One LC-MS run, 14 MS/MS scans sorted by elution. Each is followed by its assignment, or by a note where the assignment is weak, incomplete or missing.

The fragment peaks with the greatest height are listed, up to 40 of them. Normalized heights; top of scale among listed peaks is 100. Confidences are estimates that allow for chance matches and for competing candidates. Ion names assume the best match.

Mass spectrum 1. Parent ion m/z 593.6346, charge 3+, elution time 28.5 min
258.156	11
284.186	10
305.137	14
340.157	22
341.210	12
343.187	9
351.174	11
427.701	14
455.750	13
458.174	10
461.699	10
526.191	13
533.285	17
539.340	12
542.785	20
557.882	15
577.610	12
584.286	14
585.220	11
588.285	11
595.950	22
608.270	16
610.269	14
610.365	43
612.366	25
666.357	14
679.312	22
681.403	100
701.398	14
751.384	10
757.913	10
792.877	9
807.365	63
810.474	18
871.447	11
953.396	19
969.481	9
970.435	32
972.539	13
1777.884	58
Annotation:
539.340,y5
610.365,y6
681.403,y7
341.210,y7++
972.539,y9
608.270,b5
679.312,b6
340.157,b6++
807.365,b7
970.435,b8
953.396,b8-NH3
Possible identities:
1. KNSDYAQYQAAIAAHK: very likely, 90%

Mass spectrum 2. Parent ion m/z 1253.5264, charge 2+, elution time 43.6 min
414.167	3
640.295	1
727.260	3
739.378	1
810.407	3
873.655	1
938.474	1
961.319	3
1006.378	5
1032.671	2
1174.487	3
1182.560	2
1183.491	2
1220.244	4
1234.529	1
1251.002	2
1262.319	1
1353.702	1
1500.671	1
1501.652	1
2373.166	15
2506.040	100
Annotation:
640.295,y5
739.378,y6
810.407,y7
938.474,y8
1500.671,y13
1174.487,y21++
1006.378,b10
2506.040,parent
Possible identities:
1. ASGM(ox)DPETNSFGDENQAVSSYQR: very likely, 90%

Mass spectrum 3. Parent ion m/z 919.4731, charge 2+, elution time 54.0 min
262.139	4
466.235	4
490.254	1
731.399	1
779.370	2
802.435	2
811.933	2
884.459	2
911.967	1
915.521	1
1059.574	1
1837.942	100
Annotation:
262.139,y2
490.254,y4
731.399,y7
802.435,y8
915.521,y9
1059.574,y11
811.933,y16++
1837.942,parent
Possible identities:
1. GGTIHNAQSGIAGALLDDK: very likely, 90%

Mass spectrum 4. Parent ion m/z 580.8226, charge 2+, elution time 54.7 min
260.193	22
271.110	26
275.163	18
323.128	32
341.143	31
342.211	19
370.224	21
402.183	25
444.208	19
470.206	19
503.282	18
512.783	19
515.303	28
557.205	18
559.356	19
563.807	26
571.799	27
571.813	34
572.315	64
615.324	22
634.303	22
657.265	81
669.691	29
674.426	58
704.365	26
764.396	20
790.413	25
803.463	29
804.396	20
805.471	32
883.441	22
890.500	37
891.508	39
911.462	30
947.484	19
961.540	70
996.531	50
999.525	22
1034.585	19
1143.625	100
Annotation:
260.193,y2
674.426,y6
803.463,y7
890.500,y8
961.540,y9
341.143,b4-NH3
657.265,b7-H2O
883.441,b9-H2O
996.531,b10-H2O
571.813,parent-H2O++
572.315,parent-NH3++
891.508,y8 13C
Possible identities:
1. QAASEGMILLK: near certain, 99%

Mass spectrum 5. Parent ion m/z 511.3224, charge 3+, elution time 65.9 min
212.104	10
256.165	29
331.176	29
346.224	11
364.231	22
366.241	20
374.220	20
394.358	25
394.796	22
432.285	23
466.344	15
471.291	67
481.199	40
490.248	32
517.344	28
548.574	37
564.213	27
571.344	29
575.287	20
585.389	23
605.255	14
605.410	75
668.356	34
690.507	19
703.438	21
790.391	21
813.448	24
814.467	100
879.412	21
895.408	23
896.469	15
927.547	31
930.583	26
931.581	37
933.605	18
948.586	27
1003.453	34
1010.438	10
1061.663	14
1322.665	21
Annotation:
471.291,y4
814.467,y7
927.547,y8
605.410,b5
948.586,b8
1061.663,b9
571.344,b10-NH3++
364.231,int LLH
Possible identities:
1. KLLHIITELPNIK: very likely, 90%

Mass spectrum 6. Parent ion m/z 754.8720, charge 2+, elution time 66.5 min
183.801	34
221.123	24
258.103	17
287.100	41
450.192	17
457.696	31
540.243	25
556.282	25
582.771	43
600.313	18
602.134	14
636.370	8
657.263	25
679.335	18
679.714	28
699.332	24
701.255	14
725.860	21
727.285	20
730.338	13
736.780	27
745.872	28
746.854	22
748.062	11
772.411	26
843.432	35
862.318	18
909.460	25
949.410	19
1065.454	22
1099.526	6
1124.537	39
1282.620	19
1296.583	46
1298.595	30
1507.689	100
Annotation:
909.460,y7
1124.537,y9
1296.583,y11
949.410,b9
582.771,y10-NH3++
730.338,b7-NH3
745.872,parent-H2O++
287.100,int DGN
Possible identities:
1. LVDGNTFSDNLWK: very likely, 90%

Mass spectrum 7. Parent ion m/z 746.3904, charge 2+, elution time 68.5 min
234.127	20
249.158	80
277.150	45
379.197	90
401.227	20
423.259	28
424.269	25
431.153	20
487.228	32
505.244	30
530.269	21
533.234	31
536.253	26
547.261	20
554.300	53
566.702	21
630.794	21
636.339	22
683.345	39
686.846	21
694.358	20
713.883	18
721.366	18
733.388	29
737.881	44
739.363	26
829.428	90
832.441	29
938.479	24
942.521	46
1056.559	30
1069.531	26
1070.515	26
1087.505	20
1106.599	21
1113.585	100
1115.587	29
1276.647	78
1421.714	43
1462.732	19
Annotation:
423.259,y3
554.300,y4
829.428,y6
942.521,y7
1056.559,y8
1113.585,y9
1276.647,y10
379.197,b3
938.479,b8
1069.531,b9
694.358,y11-NH3++
533.234,b5-NH3
737.881,parent-NH3++
536.253,int QMYL
Possible identities:
1. SKYGNLFQMYLK: near certain, 99%

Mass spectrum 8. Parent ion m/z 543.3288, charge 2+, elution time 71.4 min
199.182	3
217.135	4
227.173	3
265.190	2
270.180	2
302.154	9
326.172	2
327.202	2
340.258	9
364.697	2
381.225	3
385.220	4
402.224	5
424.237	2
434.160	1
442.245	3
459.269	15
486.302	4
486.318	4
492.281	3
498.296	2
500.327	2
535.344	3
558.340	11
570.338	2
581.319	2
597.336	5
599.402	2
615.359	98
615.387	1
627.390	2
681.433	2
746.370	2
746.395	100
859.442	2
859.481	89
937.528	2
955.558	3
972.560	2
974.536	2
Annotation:
459.269,y4
558.340,y5
615.359,y6
746.395,y7
859.481,y8
972.560,y9
227.173,b2
340.258,b3
627.390,b6
385.220,y3-NH3
442.245,y4-NH3
955.558,y9-NH3
199.182,a2
270.180,int VGL
302.154,int LMG
327.202,int GVGL
Possible identities:
1. LLLMGVGLNR: near certain, 99%

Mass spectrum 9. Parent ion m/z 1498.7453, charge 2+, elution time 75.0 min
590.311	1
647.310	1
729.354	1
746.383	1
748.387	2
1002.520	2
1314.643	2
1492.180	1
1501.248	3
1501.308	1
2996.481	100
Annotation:
590.311,y5
1002.520,y10
647.310,b5
746.383,b6
729.354,b6-NH3
2996.481,parent
Possible identities:
1. NQYLQVVAPVGNSAGADFYGINAGSIENK: toss-up, 60%
2. something unlisted: toss-up, 40%

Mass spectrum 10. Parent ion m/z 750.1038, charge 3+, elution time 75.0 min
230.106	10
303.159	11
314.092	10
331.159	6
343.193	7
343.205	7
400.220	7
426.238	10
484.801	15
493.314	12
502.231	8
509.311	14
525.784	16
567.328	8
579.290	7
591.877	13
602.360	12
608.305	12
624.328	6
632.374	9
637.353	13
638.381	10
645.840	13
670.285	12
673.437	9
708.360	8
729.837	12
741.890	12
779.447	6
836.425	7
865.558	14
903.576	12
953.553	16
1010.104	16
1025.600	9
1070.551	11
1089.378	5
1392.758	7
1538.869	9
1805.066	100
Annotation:
673.437,y6
493.314,y9++
1805.066,y17
953.553,y18++
1010.104,y19++
343.193,b4
484.801,y9-NH3++
426.238,b5-H2O
509.311,int PVQLA
Possible identities:
1. TGAITPVANLEPVQLAGTIVKR: toss-up, 60%
2. something unlisted: toss-up, 40%

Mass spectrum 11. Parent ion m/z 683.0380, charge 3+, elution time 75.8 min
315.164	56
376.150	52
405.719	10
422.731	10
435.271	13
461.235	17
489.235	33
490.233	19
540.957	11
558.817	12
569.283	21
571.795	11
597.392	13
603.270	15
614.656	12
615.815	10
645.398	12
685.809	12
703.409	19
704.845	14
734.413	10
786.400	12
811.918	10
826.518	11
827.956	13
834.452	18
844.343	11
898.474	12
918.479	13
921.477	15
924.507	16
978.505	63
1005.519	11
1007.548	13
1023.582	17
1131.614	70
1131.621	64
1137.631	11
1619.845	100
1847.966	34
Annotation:
703.409,y6
834.452,y7
921.477,y8
1131.621,y10
1619.845,y14
315.164,b3
898.474,b8-H2O
376.150,int PDY
489.235,int LPDY
Possible identities:
1. TVNLPDYIPLSMSAIEKR: very likely, 90%

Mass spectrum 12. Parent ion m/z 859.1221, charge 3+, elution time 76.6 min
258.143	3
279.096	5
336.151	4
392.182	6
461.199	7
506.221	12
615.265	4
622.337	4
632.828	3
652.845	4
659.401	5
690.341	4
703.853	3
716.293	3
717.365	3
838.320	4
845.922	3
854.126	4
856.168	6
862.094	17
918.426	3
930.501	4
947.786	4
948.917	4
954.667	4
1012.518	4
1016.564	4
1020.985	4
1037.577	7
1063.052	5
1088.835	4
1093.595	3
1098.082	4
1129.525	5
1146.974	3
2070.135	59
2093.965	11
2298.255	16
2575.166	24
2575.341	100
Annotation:
930.501,y16++
2070.135,y18
279.096,b2
392.182,b3
506.221,b4
2575.341,parent
258.143,int SLG
Possible identities:
1. YDLNPLFQDNLVKENNISLGLR: toss-up, 60%
2. something unlisted: toss-up, 40%

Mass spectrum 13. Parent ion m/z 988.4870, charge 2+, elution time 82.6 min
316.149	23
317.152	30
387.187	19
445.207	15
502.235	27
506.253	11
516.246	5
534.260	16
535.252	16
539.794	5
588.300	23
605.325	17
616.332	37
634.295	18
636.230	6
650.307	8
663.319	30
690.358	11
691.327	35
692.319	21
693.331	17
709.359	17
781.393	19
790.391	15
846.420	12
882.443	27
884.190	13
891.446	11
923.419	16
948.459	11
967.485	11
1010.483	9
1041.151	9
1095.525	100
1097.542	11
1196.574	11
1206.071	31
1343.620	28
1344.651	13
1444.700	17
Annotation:
634.295,y5
691.327,y6
790.391,y7
948.459,y9
1095.525,y10
1196.574,y11
1343.620,y12
316.149,b3
534.260,b5
502.235,y4-H2O
663.319,y12-H2O++
445.207,b4-H2O
516.246,b5-H2O
1010.483,b9-H2O
Possible identities:
1. SLDFAVFTFASVGNDMVR: near certain, 99%

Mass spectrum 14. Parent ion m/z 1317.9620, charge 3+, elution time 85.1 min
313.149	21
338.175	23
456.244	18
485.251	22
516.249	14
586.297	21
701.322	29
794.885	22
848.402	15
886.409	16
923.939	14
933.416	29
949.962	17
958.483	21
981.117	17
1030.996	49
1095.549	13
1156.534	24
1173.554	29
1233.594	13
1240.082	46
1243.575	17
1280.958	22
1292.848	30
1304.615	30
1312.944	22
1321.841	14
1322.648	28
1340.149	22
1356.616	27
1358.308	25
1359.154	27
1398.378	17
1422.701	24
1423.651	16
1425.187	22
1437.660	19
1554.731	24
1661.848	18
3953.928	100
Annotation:
485.251,y3
586.297,y4
701.322,y5
886.409,y7
794.885,y14++
1030.996,y18++
1173.554,y21++
1422.701,y25++
923.939,y16-H2O++
313.149,int PSAG
Possible identities:
1. GIPSAGAYEYVQIQEDGLPVFEDGALQFANADTFYR: toss-up, 60%
2. something unlisted: toss-up, 40%

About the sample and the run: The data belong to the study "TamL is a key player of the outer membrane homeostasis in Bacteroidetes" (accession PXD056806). The sample was sourced from Flavobacterium johnsoniae. Sample details: medium: CYE medium. The protease here was trypsin. For these measurements the instrument was timsTOF Pro.